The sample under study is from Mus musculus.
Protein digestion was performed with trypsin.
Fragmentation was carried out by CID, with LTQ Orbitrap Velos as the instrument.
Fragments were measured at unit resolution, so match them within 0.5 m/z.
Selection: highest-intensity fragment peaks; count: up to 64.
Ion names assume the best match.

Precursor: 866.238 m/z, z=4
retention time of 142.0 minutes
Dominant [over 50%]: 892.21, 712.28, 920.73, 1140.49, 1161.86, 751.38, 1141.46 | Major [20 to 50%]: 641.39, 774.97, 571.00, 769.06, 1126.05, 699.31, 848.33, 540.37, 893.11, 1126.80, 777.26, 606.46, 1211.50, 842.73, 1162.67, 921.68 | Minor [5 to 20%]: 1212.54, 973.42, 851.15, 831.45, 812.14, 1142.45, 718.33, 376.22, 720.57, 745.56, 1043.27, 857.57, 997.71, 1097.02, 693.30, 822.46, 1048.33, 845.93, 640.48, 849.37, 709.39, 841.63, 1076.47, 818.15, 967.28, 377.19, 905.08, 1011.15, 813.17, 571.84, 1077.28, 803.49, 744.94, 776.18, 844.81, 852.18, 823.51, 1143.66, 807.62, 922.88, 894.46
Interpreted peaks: 1140.49 is y9, 571.00 is y9 2+, 1211.50 is y10 +A, 606.46 is y10 2+, 812.14 is y15 2+, 720.57 is b9 2+, 777.26 is b10 2+ +I, 842.73 is b11 2+ +M, 892.21 is b12 2+ +V, 920.73 is b13 2+ +G, 997.71 is b15 2+ +PG, 1048.33 is b16 2+ +T, 1126.05 is b18 2+ +GV, 1161.86 is b19 2+ +A, 1141.46 is y9 13C, 1212.54 is y10 13C
Match: (tmt)-LPFK(tmt)PTTPVIMVGPGTGVAPFM(ox)GFIQER
Conf.: strong, 90%
Alternative assignments: n/a
Theoretical neutral mass: 3460.9021 Da; Explained intensity: 42%; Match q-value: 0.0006; Protein: NADPH--cytochrome P450 reductase (Por, P37040); Protein positions: 520-547